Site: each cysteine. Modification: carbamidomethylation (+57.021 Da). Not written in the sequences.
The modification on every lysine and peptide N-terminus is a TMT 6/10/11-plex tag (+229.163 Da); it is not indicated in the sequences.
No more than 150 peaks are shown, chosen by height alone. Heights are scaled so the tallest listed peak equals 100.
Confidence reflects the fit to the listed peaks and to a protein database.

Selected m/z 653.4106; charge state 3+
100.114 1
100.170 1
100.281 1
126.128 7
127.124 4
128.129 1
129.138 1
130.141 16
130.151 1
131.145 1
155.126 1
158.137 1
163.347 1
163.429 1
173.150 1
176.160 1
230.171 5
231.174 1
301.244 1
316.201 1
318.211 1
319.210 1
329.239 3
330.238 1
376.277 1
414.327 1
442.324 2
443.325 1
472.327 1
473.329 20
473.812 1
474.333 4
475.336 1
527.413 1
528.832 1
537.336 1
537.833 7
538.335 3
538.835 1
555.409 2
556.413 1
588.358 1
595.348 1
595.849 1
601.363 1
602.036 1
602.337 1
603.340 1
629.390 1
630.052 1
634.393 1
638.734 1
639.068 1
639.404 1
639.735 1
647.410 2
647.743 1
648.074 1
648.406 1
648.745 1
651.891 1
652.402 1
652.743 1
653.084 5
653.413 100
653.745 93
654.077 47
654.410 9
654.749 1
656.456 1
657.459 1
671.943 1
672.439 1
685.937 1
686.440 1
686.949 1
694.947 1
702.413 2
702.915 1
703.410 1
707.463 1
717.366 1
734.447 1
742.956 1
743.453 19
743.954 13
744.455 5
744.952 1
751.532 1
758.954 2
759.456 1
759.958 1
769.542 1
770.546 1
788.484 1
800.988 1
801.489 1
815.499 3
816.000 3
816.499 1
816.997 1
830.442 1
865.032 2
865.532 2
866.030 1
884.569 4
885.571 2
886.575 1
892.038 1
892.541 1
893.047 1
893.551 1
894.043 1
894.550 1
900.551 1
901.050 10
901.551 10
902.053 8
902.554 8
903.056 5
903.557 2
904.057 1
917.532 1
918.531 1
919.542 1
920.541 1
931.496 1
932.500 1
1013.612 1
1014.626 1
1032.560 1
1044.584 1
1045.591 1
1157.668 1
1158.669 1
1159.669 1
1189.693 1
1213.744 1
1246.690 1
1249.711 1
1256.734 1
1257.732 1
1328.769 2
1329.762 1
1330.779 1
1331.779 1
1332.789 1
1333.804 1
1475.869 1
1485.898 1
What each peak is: 376.277 is y1 +K; 473.329 is y2 +P; 588.358 is y3 +D; 537.833 is y5^2 +EK; 1189.693 is y6 +D; 595.348 is y6^2; 702.413 is y8^2 +TL; 758.954 is y9^2 +L; 815.499 is y10^2 +L; 329.239 is b1 +V; 442.324 is b2 +L; 555.409 is b3 +L; 656.456 is b4 +T; 769.542 is b5 +L; 884.569 is b6 +D; 1013.612 is b7 +E; 685.937 is b8^2 +K; 1485.898 is b9 +D; 743.453 is b9^2; 528.832 is y5-H2O^2; 751.532 is b5-H2O; 734.447 is b9-H2O^2; 301.244 is a1; 414.327 is a2; 527.413 is a3; 647.410 is parent-H2O^3; 653.413 is parent^3; 602.337 is internal-DEK; 717.366 is internal-DEKD; 230.171 is whole tag; 126.128 is tag reporter; 127.124 is tag reporter; 128.129 is tag reporter; 129.138 is tag reporter; 130.141 is tag reporter; 131.145 is tag reporter; 231.174 is whole tag+i; 443.325 is b2+i; 474.333 is y2+i; 475.336 is y2+2i; 538.335 is y5^2+i; 538.835 is y5^2+2i; 556.413 is b3+i; 595.849 is y6^2+i; 603.340 is internal-DEK+i; 647.743 is parent-H2O^3+i; 648.074 is parent-H2O^3+2i; 648.406 is parent-H2O^3+3i; 653.745 is parent^3+i; 654.077 is parent^3+2i; 654.410 is parent^3+3i; 657.459 is b4+i; 686.440 is b8^2+i; 702.915 is y8^2+i; 743.954 is b9^2+i; 744.455 is b9^2+2i; 744.952 is b9^2+3i; 759.456 is y9^2+i; 759.958 is y9^2+2i; 770.546 is b5+i; 816.000 is y10^2+i; 816.499 is y10^2+2i; 816.997 is y10^2+3i; 885.571 is b6+i; 886.575 is b6+2i
Top candidate: VLLTLDEKDPK (near certain)
PTMs: only the fixed ones; Formula: C81[13C]12H159N16[15N]3O25; Calculated mass: 1957.2068 Da; Mass error: +1.6 ppm; Share of listed intensity explained: 83%; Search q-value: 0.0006; Measured neutral mass: 1957.210 Da; Residues the ladder does not order: none

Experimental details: Source species: Chlamydomonas reinhardtii. Sample details: material: extracellular vesicles from culture medium. The proteins had been digested by trypsin. MS instrument: Orbitrap Fusion | fragmentation: HCD.